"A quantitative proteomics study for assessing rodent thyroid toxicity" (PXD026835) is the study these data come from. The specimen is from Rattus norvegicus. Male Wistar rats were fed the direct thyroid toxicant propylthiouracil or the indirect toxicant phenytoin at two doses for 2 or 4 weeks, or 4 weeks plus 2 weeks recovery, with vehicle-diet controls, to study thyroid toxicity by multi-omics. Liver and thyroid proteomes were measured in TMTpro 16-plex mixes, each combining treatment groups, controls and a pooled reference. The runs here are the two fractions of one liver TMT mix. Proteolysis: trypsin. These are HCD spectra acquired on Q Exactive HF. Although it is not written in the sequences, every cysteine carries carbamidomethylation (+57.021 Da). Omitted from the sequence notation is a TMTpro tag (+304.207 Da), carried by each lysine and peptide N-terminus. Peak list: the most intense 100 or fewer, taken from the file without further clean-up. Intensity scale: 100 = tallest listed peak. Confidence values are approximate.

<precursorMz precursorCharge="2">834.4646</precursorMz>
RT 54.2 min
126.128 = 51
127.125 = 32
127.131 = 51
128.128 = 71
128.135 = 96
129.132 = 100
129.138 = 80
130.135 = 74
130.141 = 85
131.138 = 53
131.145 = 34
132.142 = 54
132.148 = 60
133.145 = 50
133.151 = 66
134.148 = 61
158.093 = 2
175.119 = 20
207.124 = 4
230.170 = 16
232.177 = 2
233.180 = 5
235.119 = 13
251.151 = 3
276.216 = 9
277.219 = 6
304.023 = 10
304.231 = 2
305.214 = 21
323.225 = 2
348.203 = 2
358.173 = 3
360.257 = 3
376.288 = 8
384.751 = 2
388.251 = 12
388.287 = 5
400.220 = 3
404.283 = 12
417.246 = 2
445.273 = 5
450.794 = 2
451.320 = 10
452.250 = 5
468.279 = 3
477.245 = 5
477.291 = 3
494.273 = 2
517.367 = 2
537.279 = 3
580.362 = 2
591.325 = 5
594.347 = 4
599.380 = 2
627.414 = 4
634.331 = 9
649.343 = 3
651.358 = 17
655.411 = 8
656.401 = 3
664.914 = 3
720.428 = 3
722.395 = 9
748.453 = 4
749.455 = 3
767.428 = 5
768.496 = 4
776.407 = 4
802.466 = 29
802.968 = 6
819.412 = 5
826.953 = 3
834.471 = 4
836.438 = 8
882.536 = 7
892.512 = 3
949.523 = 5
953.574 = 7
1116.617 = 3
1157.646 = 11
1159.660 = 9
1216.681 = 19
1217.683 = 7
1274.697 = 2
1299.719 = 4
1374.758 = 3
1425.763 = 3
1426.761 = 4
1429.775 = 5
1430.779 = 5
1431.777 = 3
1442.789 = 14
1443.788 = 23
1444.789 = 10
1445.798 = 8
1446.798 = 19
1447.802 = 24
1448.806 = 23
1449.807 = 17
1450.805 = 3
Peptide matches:
* M(+15.99)GPLINAPHLER (prob. 0.99)
Formula: C67[13C]7H123N19[15N]2O20S
Monoisotopic mass: 1666.9150 Da
Precursor mass error: -0.2 ppm
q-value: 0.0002
Protein match: 4-trimethylaminobutyraldehyde dehydrogenase (Aldh9a1, Q9JLJ3)
Residues: 327-338
Taxon: Rattus norvegicus
Precursor neutral mass: 1666.915 Da
Order taken from the database: P3-L4, P8-H9, L10-E11
Fragment annotation:
- 126.128: reporter ion
- 127.125: reporter ion
- 127.131: reporter ion
- 128.128: reporter ion
- 128.135: reporter ion
- 129.132: reporter ion
- 129.138: reporter ion
- 130.135: reporter ion
- 130.141: reporter ion
- 131.138: reporter ion
- 131.145: reporter ion
- 132.142: reporter ion
- 132.148: reporter ion
- 133.145: reporter ion
- 133.151: reporter ion
- 134.148: reporter ion
- 158.093: y1-17
- 175.119: y1
- 305.214: tag ion
- 348.203: internal-PHL
- 400.220: y3-17
- 417.246: y3
- 445.273: b2-64
- 452.250: b1
- 477.245: internal-PHLE
- 537.279: y4-17
- 634.331: y5-17
- 651.358: y5
- 655.411: b4-64
- 722.395: y6
- 768.496: b5-64
- 802.466: prec-64^2
- 802.968: prec-64^2 isotope
- 819.412: y7-17
- 834.471: prec^2
- 836.438: y7
- 882.536: b6-64
- 949.523: y8
- 953.574: b7-64
- 1159.660: y10
- 1216.681: y11
- 1217.683: y11 isotope